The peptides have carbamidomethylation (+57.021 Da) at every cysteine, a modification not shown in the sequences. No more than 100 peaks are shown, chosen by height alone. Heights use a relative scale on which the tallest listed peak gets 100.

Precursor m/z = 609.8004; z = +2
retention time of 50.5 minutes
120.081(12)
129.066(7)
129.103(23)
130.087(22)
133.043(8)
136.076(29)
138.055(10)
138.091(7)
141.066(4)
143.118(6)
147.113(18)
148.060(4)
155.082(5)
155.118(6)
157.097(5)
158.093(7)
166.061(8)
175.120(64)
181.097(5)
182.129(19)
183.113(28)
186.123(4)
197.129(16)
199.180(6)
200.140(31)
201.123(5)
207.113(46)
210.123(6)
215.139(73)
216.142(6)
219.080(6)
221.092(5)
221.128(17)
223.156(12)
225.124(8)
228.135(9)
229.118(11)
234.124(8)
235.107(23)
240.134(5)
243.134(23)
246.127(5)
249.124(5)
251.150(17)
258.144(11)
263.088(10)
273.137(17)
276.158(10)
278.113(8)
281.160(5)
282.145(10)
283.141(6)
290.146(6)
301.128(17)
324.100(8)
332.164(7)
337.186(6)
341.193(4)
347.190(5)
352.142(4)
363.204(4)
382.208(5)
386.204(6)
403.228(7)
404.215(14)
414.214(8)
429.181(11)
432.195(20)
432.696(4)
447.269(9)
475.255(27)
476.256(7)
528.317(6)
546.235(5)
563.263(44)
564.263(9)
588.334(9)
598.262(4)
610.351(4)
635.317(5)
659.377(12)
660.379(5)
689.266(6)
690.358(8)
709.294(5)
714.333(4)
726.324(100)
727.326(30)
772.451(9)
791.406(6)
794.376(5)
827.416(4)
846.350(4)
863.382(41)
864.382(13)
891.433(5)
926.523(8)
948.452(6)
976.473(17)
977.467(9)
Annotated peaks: y1 (175.120); y2 (290.146); y3 (403.228); y4 (563.263); y5 (726.324); y6 (863.382); y6++ (432.195); y7 (976.473); b2 (243.134); y1-NH3 (158.093); y3-NH3 (386.204); y4-NH3 (546.235); y5-NH3 (709.294); y6-NH3 (846.350); b2-H2O (225.124); a2 (215.139); int(LHY) (414.214); immonium C(cam) (133.043); immonium Y (136.076); a2 M+1 (216.142); y6++ M+1 (432.696); y4 M+1 (564.263); y5 M+1 (727.326); y6 M+1 (864.382)
Interpretation: ELLHYCLDR, 0.99
Modifications: only the fixed ones
Elemental formula: C53H83N15O16S
Mass error: -0.0 ppm
Explained intensity: 42%
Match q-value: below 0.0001
Protein: ADP-L-glycero-D-manno-heptose-6-epimerase (hldD, B4F132)
Species: Proteus mirabilis
Precursor neutral mass: 1217.586 Da

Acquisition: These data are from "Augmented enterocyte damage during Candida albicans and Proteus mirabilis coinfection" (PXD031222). The study covers Candida albicans and Proteus mirabilis HI4320. Experimental condition: strain: HI4320; medium: KBM cell culture medium; treatment: none (unconditioned medium); time: 5 h. Enzymatic digestion was performed using trypsin. Source instrument: Q Exactive HF.